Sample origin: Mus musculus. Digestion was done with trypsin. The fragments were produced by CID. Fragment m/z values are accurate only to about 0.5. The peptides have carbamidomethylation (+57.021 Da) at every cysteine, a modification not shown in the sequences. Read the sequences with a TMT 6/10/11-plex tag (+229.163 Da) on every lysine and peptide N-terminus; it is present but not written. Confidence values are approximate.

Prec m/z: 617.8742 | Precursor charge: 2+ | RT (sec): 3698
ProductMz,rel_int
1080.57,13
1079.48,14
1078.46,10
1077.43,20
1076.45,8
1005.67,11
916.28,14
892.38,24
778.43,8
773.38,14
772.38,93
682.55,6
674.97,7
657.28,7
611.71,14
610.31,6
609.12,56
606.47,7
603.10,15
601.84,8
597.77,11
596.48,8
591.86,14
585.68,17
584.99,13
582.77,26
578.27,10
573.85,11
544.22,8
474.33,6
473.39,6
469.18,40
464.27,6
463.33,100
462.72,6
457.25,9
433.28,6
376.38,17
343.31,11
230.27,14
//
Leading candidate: LNSLDSK, probability 99%
Mods: only the fixed ones; Formula: C48[13C]8H97N11[15N]2O17; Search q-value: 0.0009; Source protein: Leucine-rich repeat transmembrane neuronal protein 2 (Lrrtm2, Q8BGA3); Protein positions: 289-295; Stretches of unproven order: none
Peak assignments: 376.38 = y1, 463.33 = y2, 578.27 = y3, 778.43 = y5, 892.38 = y6, 343.31 = b1, 457.25 = b2, 544.22 = b3, 657.28 = b4, 772.38 = b5, 609.12 = parent-H2O^2, 464.27 = y2 isotope, 773.38 = b5 isotope